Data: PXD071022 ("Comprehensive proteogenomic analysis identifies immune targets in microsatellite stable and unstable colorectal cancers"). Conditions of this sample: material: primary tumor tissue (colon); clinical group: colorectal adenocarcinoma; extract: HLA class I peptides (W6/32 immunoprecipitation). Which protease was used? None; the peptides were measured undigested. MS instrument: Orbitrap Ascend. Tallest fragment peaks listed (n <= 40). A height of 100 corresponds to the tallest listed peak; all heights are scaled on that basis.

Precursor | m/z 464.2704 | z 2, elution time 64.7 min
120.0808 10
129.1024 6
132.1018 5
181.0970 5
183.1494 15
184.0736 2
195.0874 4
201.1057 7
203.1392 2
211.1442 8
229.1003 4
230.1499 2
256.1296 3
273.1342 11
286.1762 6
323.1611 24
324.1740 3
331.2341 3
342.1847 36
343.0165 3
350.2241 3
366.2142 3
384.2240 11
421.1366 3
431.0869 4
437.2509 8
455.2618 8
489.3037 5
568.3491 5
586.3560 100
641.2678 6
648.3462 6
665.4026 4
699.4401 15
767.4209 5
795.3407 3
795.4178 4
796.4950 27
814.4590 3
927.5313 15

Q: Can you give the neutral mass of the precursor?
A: (m/z − 1.00728) × 2 = 926.526 Da.

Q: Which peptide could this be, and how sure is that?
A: MPLPGTKAL
Estimated confidence: high

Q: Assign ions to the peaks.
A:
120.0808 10 ?
129.1024 6 ?
132.1018 5 y1
181.0970 5 ?
183.1494 15 int. PL-CO
184.0736 2 ?
195.0874 4 ?
201.1057 7 a2
203.1392 2 y2
211.1442 8 int. PL
229.1003 4 b2
230.1499 2 int. TK
256.1296 3 int. PGT
273.1342 11 ?
286.1762 6 ?
323.1611 24 ?
324.1740 3 b3-H2O
331.2341 3 y3
342.1847 36 b3
343.0165 3 ?
350.2241 3 y7++
366.2142 3 ?
384.2240 11 int. PGTK
421.1366 3 ?
431.0869 4 ?
437.2509 8 ?
455.2618 8 p-H2O++
489.3037 5 y5
568.3491 5 y6-H2O
586.3560 100 y6
641.2678 6 ?
648.3462 6 ?
665.4026 4 ?
699.4401 15 y7
767.4209 5 ?
795.3407 3 ?
795.4178 4 ?
796.4950 27 y8
814.4590 3 ?
927.5313 15 p

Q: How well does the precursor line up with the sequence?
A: Calc. m/z 464.2702, error +0.3 ppm.

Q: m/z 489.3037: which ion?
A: The peak at m/z 489.3037 belongs to y5, i.e. the last 5 residues (GTKAL), charge 1+.

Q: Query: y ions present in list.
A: y1, y2, y3, y5, y6, y7 and y8.

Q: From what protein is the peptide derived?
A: Synergin gamma (SYNRG, Q9UMZ2), residues 500 to 508.